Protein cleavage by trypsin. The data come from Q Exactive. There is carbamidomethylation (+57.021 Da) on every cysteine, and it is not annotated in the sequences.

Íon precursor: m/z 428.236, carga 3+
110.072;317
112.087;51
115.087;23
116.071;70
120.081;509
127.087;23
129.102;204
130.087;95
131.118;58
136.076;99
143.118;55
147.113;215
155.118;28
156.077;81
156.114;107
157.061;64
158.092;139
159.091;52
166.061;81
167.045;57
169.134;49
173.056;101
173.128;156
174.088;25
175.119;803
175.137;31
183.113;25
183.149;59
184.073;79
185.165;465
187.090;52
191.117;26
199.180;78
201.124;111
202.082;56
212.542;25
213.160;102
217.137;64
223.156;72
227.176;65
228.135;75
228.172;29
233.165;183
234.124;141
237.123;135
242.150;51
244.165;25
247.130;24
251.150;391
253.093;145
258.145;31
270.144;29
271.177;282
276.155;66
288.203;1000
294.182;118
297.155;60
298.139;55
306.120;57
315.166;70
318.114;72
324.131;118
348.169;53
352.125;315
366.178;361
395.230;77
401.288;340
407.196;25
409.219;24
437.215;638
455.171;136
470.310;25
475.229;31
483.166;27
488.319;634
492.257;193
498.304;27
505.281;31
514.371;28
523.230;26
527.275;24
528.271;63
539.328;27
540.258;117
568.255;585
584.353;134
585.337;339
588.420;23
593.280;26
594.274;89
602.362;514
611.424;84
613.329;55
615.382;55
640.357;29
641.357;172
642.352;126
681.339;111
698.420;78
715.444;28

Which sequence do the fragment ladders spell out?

The 3+ precursor at m/z 428.236 corresponds to a neutral mass of 1281.686 Da.

y ions: C-terminus first, starting mass water plus a proton (19.018):
y1 175.119: +156.101 = R
y2 288.203: +113.084 = L/I
y3 401.288: +113.085 = L/I
y4 488.319: +87.031 = S
y5 602.362: +114.043 = N
y6 715.444: +113.082 = L/I
Intact peptide (MH+) less the final y ion: 567.25 = a stretch that the mass alone does not identify

Beginning at a proton (1.007), read the b ions from the N-terminus:
b2 251.150: +250.143 = perhaps H + L/I (order unknown)
b3 366.178: +115.028 = D
b4 437.215: +71.037 = A
b5 568.255: +131.040 = M
b6 681.339: +113.084 = L/I

Result: (250.143 Da)DAMLNSLLR, incomplete where a mass is shown. Mass does not tell L from I, so L stands for either.

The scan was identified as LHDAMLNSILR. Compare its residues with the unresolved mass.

- LH: calculated 250.143, observed 250.143
Calculated mass 1281.686 Da; observed 1281.686 Da.

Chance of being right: 0.99
Ions assigned:
- H immonium, 110.07
- R-NH3 immonium, 112.09
- y(1)-NH3, 158.09
- internal SI-CO, 173.13
- internal NS-CO, 174.09
- y(1), 175.12
- internal SI-H2O, 183.11
- internal NS-H2O, 184.07
- internal IL-CO, 199.18
- internal SI, 201.12
- internal NS, 202.08
- a(2), 223.16
- internal IL, 227.18
- internal LN, 228.14
- b(2), 251.15
- internal HD, 253.09
- y(2)-NH3, 271.18
- y(2), 288.20
- internal LNS-H2O, 297.16
- internal LNS, 315.17
- internal DAM, 318.11
- internal HDA, 324.13
- b(3)-H2O, 348.17
- b(3), 366.18
- y(3), 401.29
- a(4), 409.22
- b(4), 437.22
- internal HDAM, 455.17
- y(4)-H2O, 470.31
- y(4), 488.32
- a(5), 540.26
- b(5), 568.26
- y(5)-H2O, 584.35
- y(5)-NH3, 585.34
- y(5), 602.36
- b(6), 681.34
- y(6)-NH3, 698.42
- y(6), 715.44